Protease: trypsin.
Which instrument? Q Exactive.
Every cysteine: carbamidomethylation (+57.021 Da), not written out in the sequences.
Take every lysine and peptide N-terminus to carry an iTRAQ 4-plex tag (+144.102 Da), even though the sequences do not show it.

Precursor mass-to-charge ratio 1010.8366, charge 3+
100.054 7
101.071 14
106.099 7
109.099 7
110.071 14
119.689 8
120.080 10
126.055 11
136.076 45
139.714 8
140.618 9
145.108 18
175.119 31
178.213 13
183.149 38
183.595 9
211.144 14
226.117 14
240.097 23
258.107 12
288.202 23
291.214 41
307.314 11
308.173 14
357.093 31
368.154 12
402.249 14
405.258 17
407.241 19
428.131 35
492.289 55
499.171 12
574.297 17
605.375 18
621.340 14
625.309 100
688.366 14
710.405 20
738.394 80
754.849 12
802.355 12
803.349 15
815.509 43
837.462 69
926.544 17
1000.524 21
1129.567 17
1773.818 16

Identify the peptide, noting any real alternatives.
YVW[+31.9898]LVYEQEQPLSCDEPILSNK
Est. probability: 90%

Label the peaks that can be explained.
b3 = 625.309, b4 = 738.394, b5 = 837.462, y3 = 492.289, immonium Y = 136.076, y6 = 815.509, y1 = 291.214, internal-PL-CO = 183.149, internal-EQ-H2O = 240.097, b6 = 1000.524, b2 = 407.241, whole tag = 145.108, y4 = 605.375, y2 = 405.258, b7 = 1129.567, y7-H2O = 926.544, internal-PL = 211.144, internal-QP = 226.117, immonium Q = 101.071, b1 = 308.173, internal-EQ = 258.107

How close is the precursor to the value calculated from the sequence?
Error -1.8 ppm vs. calculated m/z 1010.8385.

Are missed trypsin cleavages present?
No site was missed.